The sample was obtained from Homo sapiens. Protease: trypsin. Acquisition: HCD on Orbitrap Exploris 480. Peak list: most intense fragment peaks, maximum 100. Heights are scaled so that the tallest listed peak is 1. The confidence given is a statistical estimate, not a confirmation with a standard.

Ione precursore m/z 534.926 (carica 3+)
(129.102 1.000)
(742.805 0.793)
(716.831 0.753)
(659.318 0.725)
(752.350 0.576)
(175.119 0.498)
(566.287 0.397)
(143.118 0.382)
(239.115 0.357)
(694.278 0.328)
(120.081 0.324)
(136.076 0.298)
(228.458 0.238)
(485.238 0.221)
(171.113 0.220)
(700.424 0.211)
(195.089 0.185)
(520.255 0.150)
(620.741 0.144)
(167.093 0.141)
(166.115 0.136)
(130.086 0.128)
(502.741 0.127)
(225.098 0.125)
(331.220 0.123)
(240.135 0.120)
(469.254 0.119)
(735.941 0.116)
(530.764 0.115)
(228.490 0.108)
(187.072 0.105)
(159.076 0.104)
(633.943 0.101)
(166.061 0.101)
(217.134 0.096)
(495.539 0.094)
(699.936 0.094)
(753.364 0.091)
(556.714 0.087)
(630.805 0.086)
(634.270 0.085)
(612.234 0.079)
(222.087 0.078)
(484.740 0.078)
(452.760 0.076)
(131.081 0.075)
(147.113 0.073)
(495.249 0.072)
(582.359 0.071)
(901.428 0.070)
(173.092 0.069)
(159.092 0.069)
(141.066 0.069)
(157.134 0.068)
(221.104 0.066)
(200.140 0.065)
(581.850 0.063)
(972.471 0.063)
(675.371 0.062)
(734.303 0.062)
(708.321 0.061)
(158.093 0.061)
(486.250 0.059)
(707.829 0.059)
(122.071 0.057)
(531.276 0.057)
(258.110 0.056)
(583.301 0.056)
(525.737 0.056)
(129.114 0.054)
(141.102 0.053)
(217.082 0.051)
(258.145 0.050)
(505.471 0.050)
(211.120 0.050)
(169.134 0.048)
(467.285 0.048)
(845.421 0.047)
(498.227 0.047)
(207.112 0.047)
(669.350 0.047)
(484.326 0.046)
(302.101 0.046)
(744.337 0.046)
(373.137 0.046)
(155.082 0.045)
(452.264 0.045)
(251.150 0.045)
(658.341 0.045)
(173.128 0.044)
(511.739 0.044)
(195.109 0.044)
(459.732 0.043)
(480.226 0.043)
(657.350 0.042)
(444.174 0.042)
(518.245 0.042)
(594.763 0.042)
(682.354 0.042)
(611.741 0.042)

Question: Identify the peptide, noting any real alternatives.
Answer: VADGEAAAGGEWASRR (confident, 99%)

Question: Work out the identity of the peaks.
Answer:
716.831 y14²⁺
659.318 y13²⁺
752.350 y15²⁺
175.119 y1
566.287 y11²⁺
143.118 a2
171.113 b2
166.115 y2²⁺
331.220 y2
530.764 y10²⁺
630.805 y12²⁺
495.249 y9²⁺
901.428 y8-NH3
159.092 immonium W
972.471 y9-NH3
675.371 y5
708.321 y14-NH3²⁺
158.093 y1-NH3
707.829 y14-H2O²⁺
258.110 internal GEA
129.114 immonium R
258.145 a3
302.101 internal DGE
373.137 internal ADGE
658.341 y5-NH3
459.732 y8²⁺